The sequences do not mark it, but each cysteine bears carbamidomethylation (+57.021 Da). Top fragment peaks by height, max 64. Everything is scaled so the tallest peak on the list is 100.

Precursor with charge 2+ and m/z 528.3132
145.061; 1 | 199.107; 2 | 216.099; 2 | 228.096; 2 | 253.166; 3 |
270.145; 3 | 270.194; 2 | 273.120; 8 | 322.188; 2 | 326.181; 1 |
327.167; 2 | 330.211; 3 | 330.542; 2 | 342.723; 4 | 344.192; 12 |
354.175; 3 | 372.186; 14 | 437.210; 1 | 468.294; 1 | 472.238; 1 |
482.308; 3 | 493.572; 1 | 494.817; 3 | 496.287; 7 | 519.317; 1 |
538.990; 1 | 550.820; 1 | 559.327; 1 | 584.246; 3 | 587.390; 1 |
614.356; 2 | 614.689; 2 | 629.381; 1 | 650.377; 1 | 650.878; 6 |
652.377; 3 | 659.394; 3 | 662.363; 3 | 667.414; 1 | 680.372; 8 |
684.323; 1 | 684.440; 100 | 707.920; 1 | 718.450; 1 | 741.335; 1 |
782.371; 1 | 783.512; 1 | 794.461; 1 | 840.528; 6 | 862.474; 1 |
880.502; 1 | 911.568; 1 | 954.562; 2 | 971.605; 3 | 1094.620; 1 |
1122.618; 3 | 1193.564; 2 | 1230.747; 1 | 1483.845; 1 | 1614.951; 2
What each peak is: y5 587.390 | y6 +P 684.440 | y6++ 342.723 | y7 +V 783.512 | y8 +G 840.528 | y9 +A 911.568 | b2 +SG 145.061 | b3 +A 216.099 | b4 +G 273.120 | b5 +V 372.186 | y2-H2O 270.194 | y6-NH3 667.414 | b5-H2O 354.175 | a5 344.192 | precursor-H2O++ 519.317 | int(PT) 199.107
Best match: SGAGVPTVVLR
Probability: 99%
Elemental formula: C46H82N14O14
Theoretical neutral mass: 1054.6135 Da
Precursor mass error: -1.6 ppm
Bonds covered: 5 of 10
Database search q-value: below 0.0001

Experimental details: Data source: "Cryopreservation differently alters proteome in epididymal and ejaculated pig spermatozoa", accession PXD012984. Sample: Sus scrofa domesticus. Sample details: material: spermatozoa. Protease used: trypsin. MS instrument: TripleTOF 5600.